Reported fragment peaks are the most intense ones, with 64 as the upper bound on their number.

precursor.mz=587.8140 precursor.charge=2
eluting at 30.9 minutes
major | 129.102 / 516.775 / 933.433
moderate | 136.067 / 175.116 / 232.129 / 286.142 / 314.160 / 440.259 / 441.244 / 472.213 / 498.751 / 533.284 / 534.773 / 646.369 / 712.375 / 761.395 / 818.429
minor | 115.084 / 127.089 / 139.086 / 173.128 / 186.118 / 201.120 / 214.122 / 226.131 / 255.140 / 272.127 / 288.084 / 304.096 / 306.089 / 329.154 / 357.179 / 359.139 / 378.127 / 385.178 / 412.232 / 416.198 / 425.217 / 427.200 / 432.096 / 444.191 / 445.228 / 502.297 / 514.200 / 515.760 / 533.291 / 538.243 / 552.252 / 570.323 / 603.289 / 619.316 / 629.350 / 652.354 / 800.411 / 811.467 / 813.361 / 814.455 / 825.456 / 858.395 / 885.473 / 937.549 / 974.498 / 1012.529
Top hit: LKDGDIAMVGR
Match confidence: 99%
Runners-up: none in contention
Modifications: none
Precursor mass error: -3.5 ppm
Matched intensity: 26%
Bond coverage: 6 of 10
Protein: DNA-directed RNA polymerase subunit beta (rpoB, Q8NT26)
Stretches of unproven order: L1-K2, A7-G10
Labelled peaks: 175.116 y1 | 445.228 y4-NH3 | 533.284 y5 | 629.350 y6-NH3 | 646.369 y6 | 761.395 y7 | 800.411 y8-H2O | 818.429 y8 | 933.433 y9

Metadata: The sample derives from Corynebacterium glutamicum ATCC 13032. Recorded for this sample: strain: ATCC 13032; genotype: wild type; material: cells; medium: glucose minimal medium; time: late exponential phase; treatment: regular iron; dose: 36 µM iron. Protease for the digest: trypsin. Instrument of acquisition: TripleTOF 6600.